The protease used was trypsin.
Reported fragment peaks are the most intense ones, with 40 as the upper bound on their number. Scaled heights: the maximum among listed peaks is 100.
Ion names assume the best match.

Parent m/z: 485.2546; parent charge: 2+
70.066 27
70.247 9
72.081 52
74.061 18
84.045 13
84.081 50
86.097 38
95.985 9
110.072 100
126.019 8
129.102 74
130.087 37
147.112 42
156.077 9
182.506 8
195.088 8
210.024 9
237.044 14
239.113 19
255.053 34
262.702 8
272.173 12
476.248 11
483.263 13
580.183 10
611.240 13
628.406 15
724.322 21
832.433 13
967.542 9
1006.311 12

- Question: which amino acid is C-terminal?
  Lysine (K).

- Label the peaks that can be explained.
  - immonium V, 72.081
- immonium T, 74.061
- immonium E-H2O, 84.045
- immonium K-NH3, 84.081
- immonium L/I, 86.097
- immonium H, 110.072
- y1-H2O, 129.102
- y1-NH3, 130.087
- y1, 147.112
- b2, 239.113
- prec-H2O++, 476.248
- b5, 611.240
- b6, 724.322
- y7, 832.433

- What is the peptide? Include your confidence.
  HTEENLVK
Posterior probability: 99%
Competing matches: -

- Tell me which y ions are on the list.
  y1 and y7.

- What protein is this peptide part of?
  Protein MRG1 (MRG1, Q94C32), residues 83 to 90 (not unique: other genes encoding it, 3).